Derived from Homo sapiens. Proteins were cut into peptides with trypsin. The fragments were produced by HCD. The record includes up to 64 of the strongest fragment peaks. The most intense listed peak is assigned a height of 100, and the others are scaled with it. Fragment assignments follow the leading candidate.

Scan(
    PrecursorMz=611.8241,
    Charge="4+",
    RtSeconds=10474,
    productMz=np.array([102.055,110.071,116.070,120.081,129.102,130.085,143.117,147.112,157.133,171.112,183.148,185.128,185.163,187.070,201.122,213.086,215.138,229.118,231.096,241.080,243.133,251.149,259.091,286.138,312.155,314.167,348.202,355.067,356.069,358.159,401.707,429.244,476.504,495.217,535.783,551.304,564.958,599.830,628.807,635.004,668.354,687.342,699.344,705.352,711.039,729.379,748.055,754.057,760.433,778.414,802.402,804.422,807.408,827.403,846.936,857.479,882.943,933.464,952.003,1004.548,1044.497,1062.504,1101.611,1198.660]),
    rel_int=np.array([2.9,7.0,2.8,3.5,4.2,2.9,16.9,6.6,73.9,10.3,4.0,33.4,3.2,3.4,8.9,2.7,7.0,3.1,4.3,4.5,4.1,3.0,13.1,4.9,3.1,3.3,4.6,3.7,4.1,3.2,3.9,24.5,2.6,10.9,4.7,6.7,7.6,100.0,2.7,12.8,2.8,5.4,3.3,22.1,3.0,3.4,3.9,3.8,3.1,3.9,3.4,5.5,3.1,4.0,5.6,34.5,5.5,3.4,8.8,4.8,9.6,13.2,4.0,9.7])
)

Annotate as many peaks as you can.
ion	m/z
y1+ +K	147.112
y6+	760.433
y7+ +P	857.479
y7++	429.244
y8+ +F	1004.548
y9+ +P	1101.611
y9++	551.304
y10+ +P	1198.660
y10++	599.830
y13++ +IED	778.414
y14++ +H	846.936
y14+++	564.958
y16++ +PI	952.003
y16+++	635.004
y18+++ +EV	711.039
y19+++ +E	754.057
b2+ +AL	185.128
b3+ +E	314.167
y1-H2O+	129.102
y1-NH3+	130.085
a2+	157.133
int. SL	201.122
int. DP	213.086
int. LE-CO	215.138
int. EV	229.118
int. EE-CO	231.096
int. EE-H2O	241.080
int. LE	243.133
int. IH	251.149
int. EE	259.091
int. PIH	348.202
int. EEV	358.159
int. HIED	495.217
int. PIHIED	705.352
Imm-E	102.055
Imm-H	110.071
Imm-F	120.081

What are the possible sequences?
ALEEVPIHIEDPPFPSLRQEK (99%)

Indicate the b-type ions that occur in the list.
b2 and b3.

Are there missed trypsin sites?
1: after R18.

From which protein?
F-actin-uncapping protein LRRC16A (CARMIL1, Q5VZK9), residues 945 to 965.